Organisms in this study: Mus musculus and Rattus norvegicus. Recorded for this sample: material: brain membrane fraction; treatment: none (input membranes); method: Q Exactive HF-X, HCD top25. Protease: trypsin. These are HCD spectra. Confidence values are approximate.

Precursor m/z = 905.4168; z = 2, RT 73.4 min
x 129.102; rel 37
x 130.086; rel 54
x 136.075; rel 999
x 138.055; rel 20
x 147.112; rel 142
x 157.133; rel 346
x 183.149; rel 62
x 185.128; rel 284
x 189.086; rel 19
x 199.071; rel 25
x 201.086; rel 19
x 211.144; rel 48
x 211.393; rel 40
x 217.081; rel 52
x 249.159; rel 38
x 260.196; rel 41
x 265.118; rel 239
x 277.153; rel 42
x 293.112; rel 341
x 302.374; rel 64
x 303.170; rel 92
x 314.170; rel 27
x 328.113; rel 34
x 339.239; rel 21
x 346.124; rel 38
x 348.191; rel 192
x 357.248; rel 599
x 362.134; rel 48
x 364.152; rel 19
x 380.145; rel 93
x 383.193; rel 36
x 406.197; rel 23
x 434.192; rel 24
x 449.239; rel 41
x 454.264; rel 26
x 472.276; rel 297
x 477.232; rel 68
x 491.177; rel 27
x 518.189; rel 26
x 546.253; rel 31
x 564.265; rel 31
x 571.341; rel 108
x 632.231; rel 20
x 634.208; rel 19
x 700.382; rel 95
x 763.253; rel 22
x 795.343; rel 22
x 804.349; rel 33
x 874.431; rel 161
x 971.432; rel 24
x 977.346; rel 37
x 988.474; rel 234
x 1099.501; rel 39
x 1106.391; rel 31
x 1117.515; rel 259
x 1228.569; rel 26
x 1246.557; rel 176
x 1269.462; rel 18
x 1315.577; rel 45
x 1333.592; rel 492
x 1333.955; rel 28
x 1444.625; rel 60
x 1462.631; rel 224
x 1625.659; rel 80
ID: ALYESEENC[+71.0371]EVDPIK, probability 0.90
Precursor error: +2.9 ppm
Bonds covered: 13 of 14
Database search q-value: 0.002
Neutral mass: 1808.819 Da
Order taken from the database: A1-L2
Annotated peaks:
- 147.112: y1
- 260.196: y2
- 357.248: y3
- 472.276: y4
- 571.341: y5
- 700.382: y6
- 874.431: y7
- 988.474: y8
- 1117.515: y9
- 1246.557: y10
- 1333.592: y11
- 1462.631: y12
- 185.128: b2
- 348.191: b3
- 477.232: b4
- 564.265: b5
- 129.102: y1-H2O
- 130.086: y1-NH3
- 339.239: y3-H2O
- 454.264: y4-H2O
- 1099.501: y9-H2O
- 1315.577: y11-H2O
- 1444.625: y12-H2O
- 546.253: b5-H2O
- 157.133: a2
- 449.239: a4
- 183.149: PI-CO internal
- 189.086: ES-CO internal
- 199.071: ES-H2O internal
- 211.144: PI internal
- 217.081: ES internal
- 249.159: LY-CO internal
- 265.118: YE-CO internal
- 277.153: LY internal
- 293.112: YE internal
- 328.113: ESE-H2O internal
- 346.124: ESE internal
- 362.134: YES-H2O internal
- 380.145: YES internal
- 406.197: LYE internal
- 518.189: C[+71.0371]EVD internal
- 136.075: Y immonium